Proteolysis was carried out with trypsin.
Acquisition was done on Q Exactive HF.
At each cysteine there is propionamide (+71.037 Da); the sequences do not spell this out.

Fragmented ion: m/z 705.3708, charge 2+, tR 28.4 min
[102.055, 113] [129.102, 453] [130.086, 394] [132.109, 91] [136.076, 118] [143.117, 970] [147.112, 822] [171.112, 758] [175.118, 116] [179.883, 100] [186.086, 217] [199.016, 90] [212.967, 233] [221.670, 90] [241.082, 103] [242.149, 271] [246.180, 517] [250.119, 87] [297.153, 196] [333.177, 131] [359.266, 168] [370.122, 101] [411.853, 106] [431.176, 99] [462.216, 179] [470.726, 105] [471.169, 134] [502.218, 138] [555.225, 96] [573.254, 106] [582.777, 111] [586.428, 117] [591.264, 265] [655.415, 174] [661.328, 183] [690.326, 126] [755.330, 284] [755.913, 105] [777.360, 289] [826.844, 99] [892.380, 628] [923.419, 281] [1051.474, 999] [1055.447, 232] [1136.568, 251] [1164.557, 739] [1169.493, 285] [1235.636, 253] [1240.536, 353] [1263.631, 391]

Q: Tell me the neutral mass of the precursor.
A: The calculation (m/z − 1.00728) × 2 returns 1408.727 Da.

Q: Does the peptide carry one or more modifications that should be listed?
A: Yes: cyclisation to pyroglutamate on the N-terminus.

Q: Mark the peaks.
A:
147.112,y1 +K
246.180,y2 +V
359.266,y3 +I
655.415,y6 +PAQ
241.082,b2 +(-17.03)-QE
370.122,b3 +E
471.169,b4 +T
755.330,b6 +QR
923.419,b8 +PA
462.216,b8 2+
1051.474,b9 +Q
1164.557,b10 +I
582.777,b10 2+
1263.631,b11 +V
129.102,y1-H2O
130.086,y1-NH3
1136.568,a10
1235.636,a11
297.153,PAQ internal
102.055,immonium E

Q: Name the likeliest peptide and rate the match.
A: {"(-17.03)-QEETQRPAQIVK": "near certain, 99%"}
Probably co-isolated: AVANYDSVEEGEK, charge 2, m/z 705.82; its peaks: b2 171.112, b3 242.149, y3 333.177, y5 591.264, y6 690.326, y7 777.360, y9 1055.447, y10 1169.493, y11 1240.536